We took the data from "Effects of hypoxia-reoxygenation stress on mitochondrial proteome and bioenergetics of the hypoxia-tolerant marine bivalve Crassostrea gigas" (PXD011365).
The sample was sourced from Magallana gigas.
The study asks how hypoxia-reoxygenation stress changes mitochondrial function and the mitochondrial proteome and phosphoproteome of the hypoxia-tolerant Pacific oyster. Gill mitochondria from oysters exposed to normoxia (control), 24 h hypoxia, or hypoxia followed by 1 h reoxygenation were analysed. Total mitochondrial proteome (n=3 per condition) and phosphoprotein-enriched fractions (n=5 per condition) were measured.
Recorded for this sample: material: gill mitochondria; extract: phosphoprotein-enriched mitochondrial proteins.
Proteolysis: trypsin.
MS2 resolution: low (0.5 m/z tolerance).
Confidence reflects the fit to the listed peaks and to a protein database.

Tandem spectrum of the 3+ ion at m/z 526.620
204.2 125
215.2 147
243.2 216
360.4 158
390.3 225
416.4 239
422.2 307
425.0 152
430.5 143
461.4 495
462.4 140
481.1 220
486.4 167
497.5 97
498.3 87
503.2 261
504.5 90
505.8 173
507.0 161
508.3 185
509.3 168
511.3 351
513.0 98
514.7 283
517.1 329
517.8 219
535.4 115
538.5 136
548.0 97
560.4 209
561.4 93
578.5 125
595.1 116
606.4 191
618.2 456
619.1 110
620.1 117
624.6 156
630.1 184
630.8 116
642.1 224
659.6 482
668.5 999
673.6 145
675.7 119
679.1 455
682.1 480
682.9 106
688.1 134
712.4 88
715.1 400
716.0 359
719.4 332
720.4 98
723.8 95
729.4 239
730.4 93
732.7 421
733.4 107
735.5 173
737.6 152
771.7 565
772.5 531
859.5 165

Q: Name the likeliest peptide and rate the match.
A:
1) LEIKDLFTDLADGK (high)

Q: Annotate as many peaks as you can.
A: y2+ (204.2), a2+ (215.2), b2+ (243.2), y7++ (360.4), y4+ (390.3), b7++ (430.5), y5+ (503.2), b9++ (538.5), y10++ (548.0), b10++ (595.1), y6+ (618.2), y6+ 13C (619.1), y12++ (668.5), b12-H2O++ (679.1), b12++ (688.1), b6+ (712.4), y7+ (719.4), y7+ 13C (720.4), y13++ (732.7), b7+ (859.5)

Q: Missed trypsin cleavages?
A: Missed cleavage count: 1; located after K4.

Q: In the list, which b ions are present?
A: b2, b6, b7, b9, b10 and b12.

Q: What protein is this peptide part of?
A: Spectrin beta chain, brain 4 (A0A8W8I7X5), residues 39 to 52.